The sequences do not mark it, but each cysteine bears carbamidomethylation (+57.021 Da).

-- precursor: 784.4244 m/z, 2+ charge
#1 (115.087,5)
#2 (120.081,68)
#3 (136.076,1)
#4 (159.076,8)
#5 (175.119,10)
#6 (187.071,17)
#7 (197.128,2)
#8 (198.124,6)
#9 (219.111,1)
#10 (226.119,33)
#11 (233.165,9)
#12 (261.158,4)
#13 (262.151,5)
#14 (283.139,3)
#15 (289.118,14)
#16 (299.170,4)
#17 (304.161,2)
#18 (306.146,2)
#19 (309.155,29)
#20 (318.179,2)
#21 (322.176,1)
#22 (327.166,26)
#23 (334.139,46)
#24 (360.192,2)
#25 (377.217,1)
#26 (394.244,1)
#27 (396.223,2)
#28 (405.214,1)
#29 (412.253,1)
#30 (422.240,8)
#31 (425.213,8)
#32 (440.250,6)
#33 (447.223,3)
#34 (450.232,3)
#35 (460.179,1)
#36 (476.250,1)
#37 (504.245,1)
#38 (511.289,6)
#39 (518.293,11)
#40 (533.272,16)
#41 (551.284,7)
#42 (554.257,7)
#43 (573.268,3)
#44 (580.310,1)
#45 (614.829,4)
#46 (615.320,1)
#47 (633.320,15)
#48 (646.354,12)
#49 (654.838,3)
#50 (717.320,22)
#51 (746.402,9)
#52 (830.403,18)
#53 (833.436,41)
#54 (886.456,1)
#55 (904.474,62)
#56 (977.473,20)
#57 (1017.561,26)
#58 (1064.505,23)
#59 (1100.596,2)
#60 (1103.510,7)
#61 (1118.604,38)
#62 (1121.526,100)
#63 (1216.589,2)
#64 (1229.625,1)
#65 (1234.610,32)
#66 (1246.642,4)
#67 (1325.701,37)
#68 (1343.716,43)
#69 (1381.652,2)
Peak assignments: 904.47 [y8+], 1343.72 [y12+], 833.44 [y7+], 1118.60 [y10+], 1325.70 [y12-H2O+], 309.16 [internal-PQT-H2O], 327.17 [internal-PQT], 1017.56 [y9+], 533.27 [b5-H2O+], 633.32 [y5+], 646.35 [b6-H2O+], 518.29 [y4+], 175.12 [y1+], 746.40 [y6+], 422.24 [a4+], 551.28 [b5+], 511.29 [internal-PQTLA], 440.25 [internal-IPQT], 614.83 [y11-H2O++], 450.23 [b4+], 304.16 [y2+], 197.13 [a2+], 1100.60 [y10-H2O+], 322.18 [b3+], 1229.63 [y11-NH3+], 886.46 [y8-H2O+]
Best hit: [Gln->pyro-Glu]-QIPQTLASIDTLER
Assignment confidence: 90%
Mods: cyclisation to pyroglutamate on the N-terminus
Error: +5.7 ppm
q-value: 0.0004
Observed mass: 1566.834 Da

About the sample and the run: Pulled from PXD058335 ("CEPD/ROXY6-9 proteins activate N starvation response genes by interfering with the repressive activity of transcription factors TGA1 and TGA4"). Sample source (organism): Arabidopsis thaliana. Sample conditions: strain: Col-0; material: root; treatment: biotin 150 µM, 1 h; extract: streptavidin pull-down of biotinylated proteins. Protease used: trypsin. Source instrument: Q Exactive HF. Fragment m/z values are singly charged equivalents where a charge could be assigned, and as recorded otherwise.